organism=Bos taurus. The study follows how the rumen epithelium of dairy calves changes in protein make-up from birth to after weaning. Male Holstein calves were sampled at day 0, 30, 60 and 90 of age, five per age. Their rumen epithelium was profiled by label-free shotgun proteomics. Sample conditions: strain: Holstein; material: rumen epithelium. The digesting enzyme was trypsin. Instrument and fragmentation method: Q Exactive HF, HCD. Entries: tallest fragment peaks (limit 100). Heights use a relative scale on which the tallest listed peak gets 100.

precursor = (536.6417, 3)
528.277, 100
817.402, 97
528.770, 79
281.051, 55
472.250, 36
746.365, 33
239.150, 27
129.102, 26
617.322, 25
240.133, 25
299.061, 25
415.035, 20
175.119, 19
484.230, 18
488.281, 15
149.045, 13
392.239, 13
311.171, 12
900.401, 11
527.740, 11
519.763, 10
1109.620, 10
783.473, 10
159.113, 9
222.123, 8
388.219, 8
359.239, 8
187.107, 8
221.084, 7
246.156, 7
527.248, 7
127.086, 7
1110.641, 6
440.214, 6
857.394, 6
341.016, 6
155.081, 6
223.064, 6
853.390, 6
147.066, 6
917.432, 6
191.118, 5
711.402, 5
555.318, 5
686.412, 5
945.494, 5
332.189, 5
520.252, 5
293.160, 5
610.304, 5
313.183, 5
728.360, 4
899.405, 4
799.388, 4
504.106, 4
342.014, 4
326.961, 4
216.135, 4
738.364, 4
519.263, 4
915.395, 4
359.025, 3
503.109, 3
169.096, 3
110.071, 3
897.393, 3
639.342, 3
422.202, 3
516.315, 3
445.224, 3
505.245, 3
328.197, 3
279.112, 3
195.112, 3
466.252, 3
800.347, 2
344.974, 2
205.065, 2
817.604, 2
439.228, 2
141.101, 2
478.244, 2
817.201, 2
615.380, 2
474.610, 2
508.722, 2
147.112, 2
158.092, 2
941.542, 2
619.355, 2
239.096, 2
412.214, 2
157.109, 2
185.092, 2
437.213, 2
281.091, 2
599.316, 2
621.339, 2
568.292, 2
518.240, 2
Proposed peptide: VSPSKPASAPAVKPGSK
Reliability: 90%
Chemical formula: C71H122N20O22
Monoisotopic mass: 1606.9043 Da
Precursor error: -0.6 ppm
Matched intensity: 12%
Backbone bonds with an ion: 10 of 16
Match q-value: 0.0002
Protein match: Microtubule-associated protein 4 (MAP4, P36225)
Location: 733-749
Order taken from the database: V1-S2, P3-S4, P6-A7, S8-A9, P14-S16
Fragment ions: y1-H2O = 129.102 | y1 = 147.112 | a2 = 159.113 | b2-H2O = 169.096 | b2 = 187.107 | y2-H2O = 216.135 | y4 = 388.219 | y8(2+) = 392.239 | y15(3+) = 474.610 | y5 = 516.315 | y12(2+) = 555.318 | y6 = 615.380 | y13(2+) = 619.355 | y7 = 686.412 | y15(2+) = 711.402 | y8 = 783.473 | y10 = 941.542 | y12 = 1109.620